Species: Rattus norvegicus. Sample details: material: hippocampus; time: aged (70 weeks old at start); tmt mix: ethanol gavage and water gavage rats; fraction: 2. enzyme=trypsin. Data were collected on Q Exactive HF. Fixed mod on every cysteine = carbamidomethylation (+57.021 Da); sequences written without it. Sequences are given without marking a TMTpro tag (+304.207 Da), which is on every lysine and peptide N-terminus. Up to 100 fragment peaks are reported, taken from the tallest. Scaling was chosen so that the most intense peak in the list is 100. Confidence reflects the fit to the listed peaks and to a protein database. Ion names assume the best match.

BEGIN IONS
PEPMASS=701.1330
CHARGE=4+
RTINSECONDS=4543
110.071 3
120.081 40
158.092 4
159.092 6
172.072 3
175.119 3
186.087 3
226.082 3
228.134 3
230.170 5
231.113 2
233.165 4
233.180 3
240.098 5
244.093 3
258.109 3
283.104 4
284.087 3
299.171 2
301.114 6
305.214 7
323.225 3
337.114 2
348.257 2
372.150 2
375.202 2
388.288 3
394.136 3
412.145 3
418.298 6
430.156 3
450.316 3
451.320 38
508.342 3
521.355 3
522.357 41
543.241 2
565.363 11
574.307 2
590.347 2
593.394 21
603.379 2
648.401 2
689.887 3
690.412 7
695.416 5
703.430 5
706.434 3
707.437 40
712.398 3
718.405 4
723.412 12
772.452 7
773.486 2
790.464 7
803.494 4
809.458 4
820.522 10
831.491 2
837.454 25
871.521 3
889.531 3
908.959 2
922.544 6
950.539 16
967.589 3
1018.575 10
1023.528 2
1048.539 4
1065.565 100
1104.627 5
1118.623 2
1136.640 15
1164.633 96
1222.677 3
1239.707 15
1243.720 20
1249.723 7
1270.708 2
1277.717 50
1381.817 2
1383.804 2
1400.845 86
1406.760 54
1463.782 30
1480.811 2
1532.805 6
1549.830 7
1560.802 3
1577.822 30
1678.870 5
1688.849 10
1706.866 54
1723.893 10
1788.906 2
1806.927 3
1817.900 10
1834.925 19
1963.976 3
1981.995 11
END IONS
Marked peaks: immonium H = 110.071 | immonium F = 120.081 | NA-CO internal = 158.092 | GN internal = 172.072 | NA internal = 186.087 | NE-H2O internal = 226.082 | NI internal = 228.134 | EQ-H2O internal = 240.098 | NE internal = 244.093 | EQ internal = 258.109 | EGN-H2O internal = 283.104 | INA internal = 299.171 | EGN internal = 301.114 | cleaved tag = 305.214 | NEQ internal = 372.150 | FIN internal = 375.202 | b1 = 418.298 | EGNE internal = 430.156 | y1 = 451.320 | y2 = 522.357 | b8-NH3(2+) = 574.307 | y3 = 593.394 | y4-NH3 = 690.412 | a4 = 695.416 | y4 = 707.437 | b4 = 723.412 | y5-NH3 = 803.494 | a5 = 809.458 | y5 = 820.522 | b5 = 837.454 | b14-H2O(2+) = 908.959 | a6 = 922.544 | b6 = 950.539 | y6 = 967.589 | b7-NH3 = 1048.539 | b7 = 1065.565 | a8 = 1136.640 | b8 = 1164.633 | a9 = 1249.723 | b9 = 1277.717 | b10 = 1406.760 | b11 = 1463.782 | a12 = 1549.830 | b12-NH3 = 1560.802 | b12 = 1577.822 | a13 = 1678.870 | b13-H2O = 1688.849 | b13 = 1706.866 | a14 = 1806.927 | b14-NH3 = 1817.900 | b14 = 1834.925 | b15-H2O = 1963.976 | b15 = 1981.995
Putative peptide: LGE(-h2o)HNIDVLEGNEQFINAAK (85%)
Mods: dehydration on E3
Chemical formula: C112[13C]14H199N29[15N]4O38
Precursor error: +0.9 ppm
Explained intensity: 75%
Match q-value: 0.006